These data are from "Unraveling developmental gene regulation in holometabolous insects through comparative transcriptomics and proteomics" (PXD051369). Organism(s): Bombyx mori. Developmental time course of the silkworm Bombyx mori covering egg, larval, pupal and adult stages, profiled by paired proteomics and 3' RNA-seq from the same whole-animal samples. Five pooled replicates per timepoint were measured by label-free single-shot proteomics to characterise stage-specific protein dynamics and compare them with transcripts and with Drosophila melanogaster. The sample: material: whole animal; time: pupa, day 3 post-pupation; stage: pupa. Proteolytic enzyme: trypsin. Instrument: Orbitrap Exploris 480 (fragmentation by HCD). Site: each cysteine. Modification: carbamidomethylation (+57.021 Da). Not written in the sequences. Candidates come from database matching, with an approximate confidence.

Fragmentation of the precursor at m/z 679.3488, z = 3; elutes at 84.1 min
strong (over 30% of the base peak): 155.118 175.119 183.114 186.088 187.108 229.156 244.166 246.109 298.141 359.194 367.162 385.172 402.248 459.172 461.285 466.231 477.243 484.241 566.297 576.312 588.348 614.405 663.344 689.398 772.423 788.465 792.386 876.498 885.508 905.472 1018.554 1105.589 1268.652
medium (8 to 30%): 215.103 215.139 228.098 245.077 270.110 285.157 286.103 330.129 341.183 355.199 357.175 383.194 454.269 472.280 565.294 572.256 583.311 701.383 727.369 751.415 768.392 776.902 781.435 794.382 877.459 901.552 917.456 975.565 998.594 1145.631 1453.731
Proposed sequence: (+26)-VGDSVVGQYSLLESDGTKR
Estimated probability: 0.90
Theoretical neutral mass: 2035.0222 Da; Precursor mass error: +1.2 ppm; Share of listed intensity explained: 50%; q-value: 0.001; Protein: Putative cuticle protein (BmorCPR63, C0H6Q5); Residues: 47-65; Residues whose order the peaks leave open: V1-G2, G7-Q8, G16-K18
Matched peaks: 175.119 is y1, 461.285 is y4, 576.312 is y5, 663.344 is y6, 792.386 is y7, 905.472 is y8, 1018.554 is y9, 1105.589 is y10, 1268.652 is y11, 1453.731 is y13, 727.369 is y13²⁺, 776.902 is y14²⁺, 183.114 is b2, 298.141 is b3, 385.172 is b4, 484.241 is b5, 583.311 is b6, 768.392 is b8, 367.162 is b4-H2O, 466.231 is b5-H2O, 565.294 is b6-H2O, 155.118 is a2, 357.175 is a4, 186.088 is internal-GQ, 187.108 is internal-SV, 285.157 is internal-VGQ